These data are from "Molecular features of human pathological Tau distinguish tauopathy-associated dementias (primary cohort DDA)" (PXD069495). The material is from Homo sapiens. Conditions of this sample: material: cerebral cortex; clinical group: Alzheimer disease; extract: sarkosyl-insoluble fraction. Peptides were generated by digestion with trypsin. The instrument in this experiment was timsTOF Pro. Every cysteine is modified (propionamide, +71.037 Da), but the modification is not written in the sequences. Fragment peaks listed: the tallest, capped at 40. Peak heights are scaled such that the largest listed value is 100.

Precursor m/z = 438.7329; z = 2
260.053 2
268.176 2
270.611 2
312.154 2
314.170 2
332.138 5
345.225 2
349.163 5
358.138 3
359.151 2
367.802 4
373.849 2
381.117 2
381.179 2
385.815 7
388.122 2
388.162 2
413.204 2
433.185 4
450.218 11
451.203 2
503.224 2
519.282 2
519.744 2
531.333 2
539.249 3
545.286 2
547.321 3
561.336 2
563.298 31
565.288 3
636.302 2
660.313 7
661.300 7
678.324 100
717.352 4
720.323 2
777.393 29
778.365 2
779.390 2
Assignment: VVDLTCR
ID confidence: very high
Theoretical neutral mass: 875.4535 Da
Error: -2.6 ppm
Matched intensity: 74%
Backbone bonds with an ion: 5 of 6
Observed mass: 875.451 Da
Termini: one end was not made by the enzyme
Order taken from the database: C6-R7
Peak labels: y2 (349.163), y3 (450.218), y4 (563.298), y5 (678.324), y6 (777.393), b3 (314.170), y2-NH3 (332.138), y3-NH3 (433.185), y4-H2O (545.286), y5-H2O (660.313), y5-NH3 (661.300)